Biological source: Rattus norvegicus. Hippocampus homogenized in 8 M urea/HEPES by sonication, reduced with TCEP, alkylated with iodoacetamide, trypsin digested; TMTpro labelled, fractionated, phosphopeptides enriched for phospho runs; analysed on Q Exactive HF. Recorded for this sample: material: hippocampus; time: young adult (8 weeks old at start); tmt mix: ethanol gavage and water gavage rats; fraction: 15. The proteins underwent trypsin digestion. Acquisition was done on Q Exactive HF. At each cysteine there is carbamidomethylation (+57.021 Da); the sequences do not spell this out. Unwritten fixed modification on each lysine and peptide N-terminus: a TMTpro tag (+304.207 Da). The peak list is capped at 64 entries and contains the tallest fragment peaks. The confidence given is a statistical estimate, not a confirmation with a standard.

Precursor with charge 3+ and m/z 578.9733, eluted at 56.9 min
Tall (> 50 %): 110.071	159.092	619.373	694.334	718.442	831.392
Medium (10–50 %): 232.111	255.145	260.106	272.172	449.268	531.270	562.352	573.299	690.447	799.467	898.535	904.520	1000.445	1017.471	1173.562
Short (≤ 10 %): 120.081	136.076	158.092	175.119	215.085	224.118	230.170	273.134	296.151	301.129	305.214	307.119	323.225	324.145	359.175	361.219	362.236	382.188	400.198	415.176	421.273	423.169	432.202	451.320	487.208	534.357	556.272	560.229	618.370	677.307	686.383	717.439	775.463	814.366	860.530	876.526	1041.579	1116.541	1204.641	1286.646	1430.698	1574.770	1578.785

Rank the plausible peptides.
GSIGVWHYVCPR
Reliability: almost certain

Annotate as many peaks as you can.
175.119 → y1 +R
272.172 → y2 +P
432.202 → y3 +C
531.270 → y4 +V
694.334 → y5 +Y
831.392 → y6 +H
1017.471 → y7 +W
1116.541 → y8 +V
1173.562 → y9 +G
1286.646 → y10 +I
362.236 → b1 +G
449.268 → b2 +S
562.352 → b3 +I
619.373 → b4 +G
718.442 → b5 +V
904.520 → b6 +W
1041.579 → b7 +H
1204.641 → b8 +Y
158.092 → y1-NH3
255.145 → y2-NH3
415.176 → y3-NH3
677.307 → y5-NH3
814.366 → y6-NH3
1000.445 → y7-NH3
421.273 → a2
534.357 → a3
690.447 → a5
876.526 → a6
573.299 → precursor-NH3^3
232.111 → VC-CO internal
260.106 → VC internal
273.134 → HY-CO internal
296.151 → WH-CO internal
301.129 → HY internal
324.145 → WH internal
400.198 → HYV internal
423.169 → YVC internal
487.208 → WHY internal
560.229 → HYVC internal
110.071 → imm(H)
136.076 → imm(Y)
159.092 → imm(W)
305.214 → intact tag

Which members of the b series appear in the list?
b1, b2, b3, b4, b5, b6, b7 and b8.